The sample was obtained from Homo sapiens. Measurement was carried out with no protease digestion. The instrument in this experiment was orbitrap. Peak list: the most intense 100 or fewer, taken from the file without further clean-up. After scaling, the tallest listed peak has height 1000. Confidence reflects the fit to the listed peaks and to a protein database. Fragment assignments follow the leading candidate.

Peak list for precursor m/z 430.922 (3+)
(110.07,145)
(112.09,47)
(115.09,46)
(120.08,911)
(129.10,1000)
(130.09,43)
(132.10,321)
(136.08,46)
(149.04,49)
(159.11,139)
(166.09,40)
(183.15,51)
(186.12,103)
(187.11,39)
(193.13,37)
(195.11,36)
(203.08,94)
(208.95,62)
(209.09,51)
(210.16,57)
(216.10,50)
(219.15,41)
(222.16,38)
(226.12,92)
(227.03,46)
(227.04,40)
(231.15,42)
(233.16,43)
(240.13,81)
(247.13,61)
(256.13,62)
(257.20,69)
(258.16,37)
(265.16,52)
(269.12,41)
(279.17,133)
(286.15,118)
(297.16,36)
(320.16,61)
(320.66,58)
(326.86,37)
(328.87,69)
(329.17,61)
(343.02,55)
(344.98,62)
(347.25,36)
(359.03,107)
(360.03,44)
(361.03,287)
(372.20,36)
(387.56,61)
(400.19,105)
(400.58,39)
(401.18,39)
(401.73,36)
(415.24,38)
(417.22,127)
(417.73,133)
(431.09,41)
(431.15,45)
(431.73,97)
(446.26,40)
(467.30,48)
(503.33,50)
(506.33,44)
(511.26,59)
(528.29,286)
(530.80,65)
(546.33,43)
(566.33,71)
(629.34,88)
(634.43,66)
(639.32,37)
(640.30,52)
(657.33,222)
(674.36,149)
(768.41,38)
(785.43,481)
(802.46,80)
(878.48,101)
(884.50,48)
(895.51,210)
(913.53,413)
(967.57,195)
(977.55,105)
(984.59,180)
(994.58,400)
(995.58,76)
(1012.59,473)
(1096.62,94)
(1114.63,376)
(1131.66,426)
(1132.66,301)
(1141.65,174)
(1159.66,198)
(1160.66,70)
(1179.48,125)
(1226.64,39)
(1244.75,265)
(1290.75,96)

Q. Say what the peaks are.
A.
- 120.08: Imm-F
- 785.43: b6+
- 1012.59: b8+
- 1131.66: a9+
- 913.53: b7+
- 994.58: b8-H2O+
- 132.10: y1+
- 1132.66: a9+ isotope
- 528.29: b4+
- 657.33: b5+
- 895.51: b7-H2O+
- 1159.66: b9+
- 984.59: a8+
- 1141.65: b9-H2O+
- 279.17: y2+
- 286.15: b2+
- 400.19: b3+
- 1290.75: precursor+
- 629.34: a5+
- 995.58: b8-H2O+ isotope
- 1160.66: b9+ isotope
- 257.20: int. KK
- 634.43: y5+
- 256.13: b4-NH3++
- 329.17: b5++
- 320.16: b5-H2O++
- 511.26: b4-NH3+
- 320.66: b5-NH3++
- 640.30: b5-NH3+
- 503.33: int. KKVF
- 112.09: Imm-R-NH3
- 506.33: y4+
- 269.12: b2-NH3+
- 768.41: b6-NH3+
- 258.16: a2+
- 639.32: b5-H2O+
- 372.20: a3+

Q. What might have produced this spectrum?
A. RENKEKKVFI - 99%

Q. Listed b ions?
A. b2, b3, b4, b5, b6, b7, b8 and b9.

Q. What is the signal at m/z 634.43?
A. That peak, m/z 634.43, is y5+: the last 5 residues (KKVFI), charge 1+.

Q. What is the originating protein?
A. Harmonin (USH1C, Q9Y6N9), residues 205 to 214.